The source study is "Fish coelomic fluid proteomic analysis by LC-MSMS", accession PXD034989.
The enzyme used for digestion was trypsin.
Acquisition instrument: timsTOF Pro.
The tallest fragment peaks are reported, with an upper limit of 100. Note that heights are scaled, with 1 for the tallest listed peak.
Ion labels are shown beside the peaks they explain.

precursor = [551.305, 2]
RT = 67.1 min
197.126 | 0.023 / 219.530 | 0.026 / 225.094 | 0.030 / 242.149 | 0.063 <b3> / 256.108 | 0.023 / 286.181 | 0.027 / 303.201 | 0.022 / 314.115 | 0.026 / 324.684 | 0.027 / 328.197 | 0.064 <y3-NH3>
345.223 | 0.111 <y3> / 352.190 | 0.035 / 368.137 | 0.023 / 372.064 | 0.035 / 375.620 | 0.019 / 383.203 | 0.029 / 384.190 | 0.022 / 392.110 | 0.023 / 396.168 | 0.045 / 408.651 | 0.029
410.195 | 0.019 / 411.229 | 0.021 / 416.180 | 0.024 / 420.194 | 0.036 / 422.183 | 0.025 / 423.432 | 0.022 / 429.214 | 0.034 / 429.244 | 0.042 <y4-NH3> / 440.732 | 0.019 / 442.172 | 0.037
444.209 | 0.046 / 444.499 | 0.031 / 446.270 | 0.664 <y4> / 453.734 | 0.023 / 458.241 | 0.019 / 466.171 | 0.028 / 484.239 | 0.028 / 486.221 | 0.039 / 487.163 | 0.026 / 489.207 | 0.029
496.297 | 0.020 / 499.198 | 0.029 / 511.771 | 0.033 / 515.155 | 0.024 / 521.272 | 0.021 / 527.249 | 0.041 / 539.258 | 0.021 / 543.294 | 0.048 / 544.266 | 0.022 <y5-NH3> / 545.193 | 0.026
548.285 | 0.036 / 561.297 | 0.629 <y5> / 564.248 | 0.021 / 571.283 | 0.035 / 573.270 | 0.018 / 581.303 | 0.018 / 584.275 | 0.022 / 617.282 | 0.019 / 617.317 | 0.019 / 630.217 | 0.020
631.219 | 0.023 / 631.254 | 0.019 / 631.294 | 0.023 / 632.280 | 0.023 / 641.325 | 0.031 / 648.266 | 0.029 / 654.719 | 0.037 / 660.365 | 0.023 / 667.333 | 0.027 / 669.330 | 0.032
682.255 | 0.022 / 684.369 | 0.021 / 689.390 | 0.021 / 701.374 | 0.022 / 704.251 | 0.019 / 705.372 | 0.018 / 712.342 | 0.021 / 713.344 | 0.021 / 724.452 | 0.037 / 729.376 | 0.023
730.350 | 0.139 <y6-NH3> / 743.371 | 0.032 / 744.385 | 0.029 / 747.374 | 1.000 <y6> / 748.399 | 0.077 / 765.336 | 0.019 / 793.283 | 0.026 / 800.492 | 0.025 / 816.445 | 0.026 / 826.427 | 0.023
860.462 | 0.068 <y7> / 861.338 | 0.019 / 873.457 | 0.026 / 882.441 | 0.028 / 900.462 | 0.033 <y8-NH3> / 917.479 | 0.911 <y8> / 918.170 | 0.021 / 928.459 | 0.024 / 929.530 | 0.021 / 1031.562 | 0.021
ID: ALGLWDTGLR, 99%
PTMs: none
Molecular formula: C50H80N14O14
Calculated monoisotopic mass: 1100.5978 Da
Explained intensity: 61%
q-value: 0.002
Observed mass: 1100.595 Da
Order not fixed by the main ion series: A1-L2, G8-R10